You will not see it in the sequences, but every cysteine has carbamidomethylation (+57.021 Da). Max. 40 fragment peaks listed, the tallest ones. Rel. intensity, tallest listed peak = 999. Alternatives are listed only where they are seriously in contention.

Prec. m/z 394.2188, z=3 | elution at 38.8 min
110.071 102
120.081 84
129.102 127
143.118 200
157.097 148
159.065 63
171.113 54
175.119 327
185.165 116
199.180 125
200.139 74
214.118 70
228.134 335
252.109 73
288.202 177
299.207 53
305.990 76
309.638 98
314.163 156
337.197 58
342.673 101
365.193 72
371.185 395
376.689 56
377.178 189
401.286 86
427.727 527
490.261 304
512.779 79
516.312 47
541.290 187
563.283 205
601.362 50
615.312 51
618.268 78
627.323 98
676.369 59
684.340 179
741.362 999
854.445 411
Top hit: VGGILGGHLSDR
ID confidence: 99%
Competing matches: n/a
PTMs: none | Calculated monoisotopic mass: 1179.6360 Da | Mass error: -1.2 ppm | Protein match: Organic anion transporter 7 (SLC22A9, Q8IVM8) | Precursor neutral mass: 1179.635 Da
Fragment assignments:
m/z 110.071: immonium H
m/z 129.102: a2+
m/z 143.118: internal GI-CO
m/z 157.097: b2+
m/z 171.113: internal GI
m/z 175.119: y1+
m/z 214.118: b3+
m/z 228.134: internal GGI
m/z 252.109: internal GGH
m/z 314.163: y5++
m/z 342.673: y6++
m/z 365.193: internal LGGH
m/z 371.185: y7++
m/z 377.178: y3+
m/z 427.727: y8++
m/z 490.261: y4+
m/z 512.779: y10++
m/z 541.290: y11++
m/z 627.323: y5+
m/z 684.340: y6+
m/z 741.362: y7+
m/z 854.445: y8+

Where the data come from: Source organism: Homo sapiens. These are HCD spectra.